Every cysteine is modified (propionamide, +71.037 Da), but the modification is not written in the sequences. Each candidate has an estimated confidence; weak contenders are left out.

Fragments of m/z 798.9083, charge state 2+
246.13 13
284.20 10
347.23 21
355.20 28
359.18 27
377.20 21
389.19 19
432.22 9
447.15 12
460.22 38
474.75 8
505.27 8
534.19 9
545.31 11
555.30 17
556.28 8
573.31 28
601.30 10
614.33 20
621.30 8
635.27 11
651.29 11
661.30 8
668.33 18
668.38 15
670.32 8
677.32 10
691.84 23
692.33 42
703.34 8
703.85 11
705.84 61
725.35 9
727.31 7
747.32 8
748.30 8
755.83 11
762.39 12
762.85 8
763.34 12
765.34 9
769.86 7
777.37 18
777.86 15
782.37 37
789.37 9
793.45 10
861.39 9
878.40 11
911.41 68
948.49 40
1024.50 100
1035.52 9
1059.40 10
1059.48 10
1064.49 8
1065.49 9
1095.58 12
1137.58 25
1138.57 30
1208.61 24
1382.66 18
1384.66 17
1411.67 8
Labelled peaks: 1024.50: y8, 911.41: y7, 460.22: b4, 782.37: y6, 1138.57: y9 iso1, 573.31: b5, 359.18: internal ICA, 1137.58: y9, 1208.61: y10, 691.84: y11++, 377.20: y3, 389.19: b3, 1382.66: y11, 668.33: y5, 555.30: b5-H2O, 668.38: b6-H2O, 545.31: a5, 765.34: y6-NH3, 505.27: y4
Likeliest peptide: TICAILENYQTEK, very strong, 99%
Share of listed intensity explained: 47%
Bond coverage: 9 of 12
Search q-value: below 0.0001
Protein's organism: Homo sapiens

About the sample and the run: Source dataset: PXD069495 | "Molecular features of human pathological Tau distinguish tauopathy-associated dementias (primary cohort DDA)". Sample from Homo sapiens. The sample: material: cerebral cortex; clinical group: Alzheimer disease; extract: sarkosyl-insoluble fraction. Enzyme: trypsin. Measurements were performed with timsTOF Pro as the instrument.